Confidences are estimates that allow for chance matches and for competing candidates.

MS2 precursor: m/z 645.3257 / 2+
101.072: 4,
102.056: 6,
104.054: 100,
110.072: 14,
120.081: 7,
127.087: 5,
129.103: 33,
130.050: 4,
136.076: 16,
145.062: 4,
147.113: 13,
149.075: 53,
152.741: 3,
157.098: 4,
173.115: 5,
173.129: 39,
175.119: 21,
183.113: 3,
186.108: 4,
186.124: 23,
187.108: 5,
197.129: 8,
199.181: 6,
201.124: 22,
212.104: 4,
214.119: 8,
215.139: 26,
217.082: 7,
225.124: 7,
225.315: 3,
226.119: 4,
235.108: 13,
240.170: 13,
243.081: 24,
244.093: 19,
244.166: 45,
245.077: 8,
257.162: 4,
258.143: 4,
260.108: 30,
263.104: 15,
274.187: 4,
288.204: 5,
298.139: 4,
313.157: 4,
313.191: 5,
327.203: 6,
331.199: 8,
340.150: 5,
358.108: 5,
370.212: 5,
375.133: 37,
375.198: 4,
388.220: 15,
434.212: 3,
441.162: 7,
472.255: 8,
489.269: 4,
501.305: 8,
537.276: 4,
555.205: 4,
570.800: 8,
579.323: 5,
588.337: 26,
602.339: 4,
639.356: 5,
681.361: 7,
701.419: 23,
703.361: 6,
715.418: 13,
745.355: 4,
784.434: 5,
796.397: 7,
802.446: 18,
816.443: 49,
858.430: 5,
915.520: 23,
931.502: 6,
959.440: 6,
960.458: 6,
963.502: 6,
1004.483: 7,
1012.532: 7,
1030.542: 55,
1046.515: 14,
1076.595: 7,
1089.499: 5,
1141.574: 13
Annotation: y1 +K 147.11; y2 +P 244.17; y3 +S 331.20; y4 +G 388.22; y5 +L 501.31; y6 +S 588.34; y7 +L 701.42; y8 +D 816.44; y9 +V 915.52; y10 +D 1030.54; b2 +MQ 260.11; b3 +D 375.13; y1-H2O 129.10; y3-H2O 313.19; y4-H2O 370.21; y10-H2O 1012.53; y11-NH3 1141.57; y11-H2O^2+ 570.80; b2-NH3 243.08; b3-NH3 358.11; internal-GS 145.06; internal-LS-CO 173.13; internal-LS-H2O 183.11; internal-LS 201.12; internal-QD 244.09; internal-SLG 258.14; imm Q 101.07; imm M 104.05
Ranking:
- MQDVDLSLGSPK - 99%
Mass error: +2.7 ppm
Explained intensity: 56%
Cleavages seen: 10 of 11
Protein: Neuroblast differentiation-associated protein AHNAK (AHNAK, Q09666)
Measured neutral mass: 1288.637 Da
Peptide ends: one end was not made by the enzyme
Stretches of unproven order: M1-Q2

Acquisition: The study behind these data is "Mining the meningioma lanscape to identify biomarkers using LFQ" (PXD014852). Derived from Homo sapiens. Sample conditions: material: brain tumor tissue; clinical group: meningioma. enzyme=trypsin. Spectra were acquired by HCD fragmentation; the instrument was Q Exactive.